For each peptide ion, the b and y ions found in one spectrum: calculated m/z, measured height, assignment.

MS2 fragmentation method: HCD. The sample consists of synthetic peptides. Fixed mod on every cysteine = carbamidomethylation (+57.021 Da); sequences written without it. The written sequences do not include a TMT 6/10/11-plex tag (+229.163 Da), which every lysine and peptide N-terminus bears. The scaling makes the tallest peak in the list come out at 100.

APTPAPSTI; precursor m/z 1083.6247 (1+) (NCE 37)
952.530 1 <b(8)>
851.482 2 <b(7)>
783.425 4 <y(8)>
686.372 3 <y(7)>
667.398 27 <b(5)>
596.361 1 <b(4)>
585.324 19 <y(6)>
499.308 59 <b(3)>
488.271 8 <y(5)>
417.234 64 <y(4)>
398.260 20 <b(2)>
320.182 5 <y(3)>
301.207 100 <b(1)>
233.150 13 <y(2)>
132.102 1 <y(1)>

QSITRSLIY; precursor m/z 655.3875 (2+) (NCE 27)
1128.694 4 <b(8)>
1015.610 7 <b(7)>
952.546 31 <y(8)>
865.514 6 <y(7)>
752.430 6 <y(6)>
659.393 8 <b(4)>
651.382 4 <y(5)>
564.851 100 <b(8)++>
558.345 14 <b(3)>
508.309 34 <b(7)++>
451.766 10 <b(6)++>
445.261 9 <b(2)>
408.249 16 <y(3)>
358.229 22 <b(1)>
295.165 12 <y(2)>
182.081 9 <y(1)>

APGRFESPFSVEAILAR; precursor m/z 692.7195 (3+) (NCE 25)
1465.769 9 <y(13)>
1189.658 52 <y(11)>
1005.573 12 <y(9)>
951.520 62 <b(16)++>
916.001 55 <b(15)++>
888.476 92 <y(16)++>
859.459 61 <b(14)++>
858.504 21 <y(8)>
802.917 62 <b(13)++>
767.399 90 <b(12)++>
702.877 17 <b(11)++>
653.343 15 <b(10)++>
609.827 11 <b(9)++>
551.816 17 <y(10)++>
543.361 45 <y(5)>
487.766 42 <b(7)++>
444.250 100 <b(6)++>
359.240 8 <y(3)>
306.195 30 <b(4)++>
301.207 44 <b(1)>
246.156 5 <y(2)>
175.119 56 <y(1)>

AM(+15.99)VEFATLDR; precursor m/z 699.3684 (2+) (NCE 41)
950.494 12 <y(8)>
894.459 3 <b(6)>
851.426 9 <y(7)>
823.422 3 <b(5)>
722.383 20 <y(6)>
676.354 10 <b(4)>
575.315 8 <y(5)>
547.311 3 <b(3)>
504.278 6 <y(4)>
448.243 7 <b(2)>
403.230 8 <y(3)>
301.207 33 <b(1)>
290.146 8 <y(2)>
175.119 100 <y(1)>

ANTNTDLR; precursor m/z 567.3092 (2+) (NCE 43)
846.415 29 <b(6)>
833.411 3 <y(7)>
731.389 6 <b(5)>
630.341 7 <b(4)>
618.321 2 <y(5)>
516.298 9 <b(3)>
415.250 11 <b(2)>
301.207 10 <b(1)>
288.203 100 <y(2)>
175.119 43 <y(1)>

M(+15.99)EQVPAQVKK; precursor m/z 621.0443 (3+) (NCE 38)
1128.750 18 <y(6)>
1031.698 2 <y(5)>
960.661 2 <y(4)>
832.602 7 <y(3)>
742.964 12 <y(9)++>
733.534 11 <y(2)>
733.375 11 <b(4)>
678.442 9 <y(8)++>
634.307 13 <b(3)>
614.413 13 <y(7)++>
564.879 100 <y(6)++>
516.352 3 <y(5)++>
506.248 7 <b(2)>
480.834 15 <y(4)++>
416.805 13 <y(3)++>
377.206 9 <b(1)>
376.276 32 <y(1)>
367.270 9 <y(2)++>

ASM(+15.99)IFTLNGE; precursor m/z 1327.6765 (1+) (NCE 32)
1180.623 13 <b(9)>
1123.602 33 <b(8)>
1009.559 49 <b(7)>
896.475 100 <b(6)>
795.427 89 <b(5)>
680.325 5 <y(6)>
648.359 78 <b(4)>
535.275 78 <b(3)>
388.239 45 <b(2)>
301.207 40 <b(1)>

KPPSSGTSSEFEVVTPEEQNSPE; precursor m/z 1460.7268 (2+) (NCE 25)
1992.069 4 <b(15)>
1891.021 4 <b(14)>
1791.953 3 <b(13)>
1692.885 3 <b(12)>
1416.773 4 <b(10)>
1357.612 2 <y(12)>
1338.674 55 <b(21)++>
1295.158 19 <b(20)++>
1238.136 16 <b(19)++>
1228.569 6 <y(11)>
1174.107 9 <b(18)++>
1129.501 14 <y(10)>
1113.667 3 <b(7)>
1109.586 6 <b(17)++>
1030.432 62 <y(9)>
996.538 22 <b(15)++>
955.598 3 <b(5)>
946.014 10 <b(14)++>
929.385 100 <y(8)>
896.480 2 <b(13)++>
846.946 3 <b(12)++>
703.289 7 <y(6)>
587.428 76 <b(1)>
574.247 8 <y(5)>
332.145 2 <y(3)>
245.113 9 <y(2)>

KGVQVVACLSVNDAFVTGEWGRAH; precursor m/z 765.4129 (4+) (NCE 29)
1159.564 25 <y(10)>
1073.608 5 <b(16)++>
1024.074 23 <b(15)++>
1012.496 40 <y(9)>
995.465 5 <y(18)++>
968.525 15 <b(23)+++>
950.540 48 <b(14)++>
944.846 7 <b(22)+++>
915.021 33 <b(13)++>
913.427 100 <y(8)>
812.380 68 <y(7)>
800.486 31 <b(11)++>
755.358 13 <y(6)>
750.952 96 <b(10)++>
730.339 6 <y(13)++>
707.436 80 <b(9)++>
673.318 4 <y(12)++>
650.894 52 <b(8)++>
626.316 29 <y(5)>
615.804 9 <y(11)++>
580.286 10 <y(10)++>
570.879 31 <b(7)++>
535.360 29 <b(6)++>
506.752 13 <y(9)++>
485.826 14 <b(5)++>
457.217 26 <y(8)++>
440.236 18 <y(4)>
436.292 5 <b(4)++>
406.694 5 <y(7)++>
383.215 6 <y(3)>
313.662 3 <y(5)++>
227.114 7 <y(2)>
156.077 83 <y(1)>

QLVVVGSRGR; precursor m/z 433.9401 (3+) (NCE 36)
942.584 5 <y(9)>
829.500 6 <y(8)>
730.432 20 <y(7)>
669.450 50 <b(4)>
631.363 26 <y(6)>
570.381 99 <b(3)>
534.840 8 <b(8)++>
532.295 38 <y(5)>
471.796 15 <y(9)++>
471.313 100 <b(2)>
415.254 48 <y(8)++>
365.720 7 <y(7)++>
358.229 55 <b(1)>
316.185 13 <y(6)++>
266.651 6 <y(5)++>
232.140 7 <y(2)>
175.119 68 <y(1)>

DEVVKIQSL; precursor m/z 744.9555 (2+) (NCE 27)
1144.714 11 <y(8)>
1015.671 11 <y(7)>
916.603 11 <y(6)>
817.534 17 <y(5)>
679.408 56 <b(8)++>
672.377 11 <b(4)>
635.892 100 <b(7)++>
573.308 17 <b(3)>
571.863 50 <b(6)++>
515.321 22 <b(5)++>
474.240 22 <b(2)>
345.197 17 <b(1)>

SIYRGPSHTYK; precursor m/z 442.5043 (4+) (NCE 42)
640.387 20 <y(3)>
593.350 12 <b(3)>
564.312 6 <b(8)++>
539.339 51 <y(2)>
495.782 47 <b(7)++>
452.266 7 <b(6)++>
430.286 25 <b(2)>
403.740 18 <b(5)++>
376.276 100 <y(1)>
375.229 14 <b(4)++>
317.202 20 <b(1)>

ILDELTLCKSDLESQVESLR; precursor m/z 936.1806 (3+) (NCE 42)
1619.880 2 <y(12)>
1316.711 3 <b(19)++>
1262.622 13 <y(11)>
1232.644 4 <y(19)++>
1216.653 1 <b(17)++>
1187.654 4 <b(8)>
1176.102 2 <y(18)++>
1175.590 8 <y(10)>
1152.132 1 <b(16)++>
1118.588 6 <y(17)++>
1102.598 6 <b(15)++>
1060.563 52 <y(9)>
1054.067 4 <y(16)++>
1038.569 4 <b(14)++>
1027.624 8 <b(7)>
997.525 7 <y(15)++>
995.053 9 <b(13)++>
947.479 14 <y(8)>
947.001 4 <y(14)++>
930.531 9 <b(12)++>
914.540 20 <b(6)>
890.459 6 <y(13)++>
873.989 28 <b(11)++>
818.437 32 <y(7)>
816.476 3 <b(10)++>
813.492 28 <b(5)>
810.444 5 <y(12)++>
772.960 6 <b(9)++>
731.405 7 <y(6)>
700.408 53 <b(4)>
603.346 10 <y(5)>
571.365 96 <b(3)>
504.278 14 <y(4)>
456.338 32 <b(2)>
375.235 53 <y(3)>
343.254 100 <b(1)>
288.203 13 <y(2)>
175.119 85 <y(1)>